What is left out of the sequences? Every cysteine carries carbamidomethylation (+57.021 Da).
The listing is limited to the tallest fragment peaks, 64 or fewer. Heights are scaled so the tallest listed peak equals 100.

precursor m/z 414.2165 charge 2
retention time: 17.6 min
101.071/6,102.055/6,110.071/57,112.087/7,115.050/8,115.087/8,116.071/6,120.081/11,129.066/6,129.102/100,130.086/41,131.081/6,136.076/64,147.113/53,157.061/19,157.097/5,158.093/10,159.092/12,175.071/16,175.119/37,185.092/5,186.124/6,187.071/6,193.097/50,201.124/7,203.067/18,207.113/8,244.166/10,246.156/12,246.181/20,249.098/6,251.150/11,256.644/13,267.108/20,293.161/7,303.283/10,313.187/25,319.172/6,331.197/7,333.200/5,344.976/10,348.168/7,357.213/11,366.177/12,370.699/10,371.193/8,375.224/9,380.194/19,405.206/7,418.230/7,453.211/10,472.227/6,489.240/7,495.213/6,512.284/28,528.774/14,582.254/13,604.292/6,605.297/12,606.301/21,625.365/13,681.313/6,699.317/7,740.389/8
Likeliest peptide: SDLHEVK
Match confidence: 99%
PTMs: none | Formula: C35H58N10O13 | Calculated monoisotopic mass: 826.4185 Da | Error: -0.0 ppm | Intensity explained: 50% | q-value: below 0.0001 | Protein: Mitochondrial Rho GTPase 1 (RHOT1, Q8IXI2) | Residues: 529-535 | Taxon: Homo sapiens | Measured neutral mass: 826.418 Da
Explained peaks:
102.055 → immonium E
110.071 → immonium H
129.102 → y1-H2O+
130.086 → y1-NH3+
147.113 → y1+
175.071 → a2+
203.067 → b2+
246.181 → y2+
256.644 → y4++
313.187 → y5++
357.213 → y3-H2O+
366.177 → internal DLH
370.699 → y6++
375.224 → y3+
380.194 → internal LHE
405.206 → precursor-H2O++
453.211 → b4+
512.284 → y4+
582.254 → b5+
625.365 → y5+
681.313 → b6+
740.389 → y6+

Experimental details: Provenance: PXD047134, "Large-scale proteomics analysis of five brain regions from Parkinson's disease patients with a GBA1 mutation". Taxon: Homo sapiens. Conditions of this sample: material: brain tissue; clinical group: idiopathic Parkinson's disease. Proteolysis: trypsin. Mass spectrometer: Q Exactive HF. Fragmentation method: HCD.